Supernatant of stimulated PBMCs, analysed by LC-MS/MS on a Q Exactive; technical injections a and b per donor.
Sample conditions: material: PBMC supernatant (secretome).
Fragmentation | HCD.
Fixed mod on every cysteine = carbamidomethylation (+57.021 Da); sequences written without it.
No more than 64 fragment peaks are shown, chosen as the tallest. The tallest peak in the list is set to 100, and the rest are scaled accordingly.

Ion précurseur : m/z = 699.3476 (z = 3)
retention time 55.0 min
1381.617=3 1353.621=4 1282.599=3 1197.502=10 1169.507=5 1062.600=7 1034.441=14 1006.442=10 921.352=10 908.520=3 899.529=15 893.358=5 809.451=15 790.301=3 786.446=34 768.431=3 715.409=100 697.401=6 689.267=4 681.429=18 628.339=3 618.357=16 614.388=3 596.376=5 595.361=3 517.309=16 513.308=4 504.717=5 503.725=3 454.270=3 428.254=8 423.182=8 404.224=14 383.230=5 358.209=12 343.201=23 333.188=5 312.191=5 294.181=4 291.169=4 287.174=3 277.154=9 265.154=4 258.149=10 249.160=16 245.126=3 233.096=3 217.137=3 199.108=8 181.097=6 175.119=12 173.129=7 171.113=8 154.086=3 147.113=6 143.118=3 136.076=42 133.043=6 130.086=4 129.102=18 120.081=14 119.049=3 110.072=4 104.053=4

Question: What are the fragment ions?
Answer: 175.119 -> y1, 333.188 -> y3, 404.224 -> y4, 517.309 -> y5, 618.357 -> y6, 715.409 -> y7, 358.209 -> y7++, 786.446 -> y8, 899.529 -> y9, 1062.600 -> y10, 689.267 -> b6, 921.352 -> b8, 1034.441 -> b9, 1197.502 -> b10, 1381.617 -> b12, 245.126 -> y2-NH3, 697.401 -> y7-H2O, 768.431 -> y8-H2O, 893.358 -> a8, 1006.442 -> a9, 1169.507 -> a10, 1353.621 -> a12, 171.113 -> internal-PT-CO, 181.097 -> internal-PT-H2O, 199.108 -> internal-PT, 233.096 -> internal-TM, 249.160 -> internal-IY-CO, 277.154 -> internal-IY, 294.181 -> internal-PTL-H2O, 312.191 -> internal-PTL, 383.230 -> internal-LAPT, 104.053 -> M immonium, 133.043 -> C(cam) immonium, 136.076 -> Y immonium

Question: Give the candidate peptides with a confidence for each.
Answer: RGCGEQ[Deamidated]TMIYLAPTLAASR (confidence 99%)

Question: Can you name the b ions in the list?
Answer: b6, b8, b9, b10 and b12.

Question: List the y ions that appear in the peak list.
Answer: y1, y3, y4, y5, y6, y7, y8, y9 and y10.

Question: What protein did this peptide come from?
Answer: Complement C4-A (C4A, P0C0L4), residues 1008 to 1026 (shared; other genes: 1).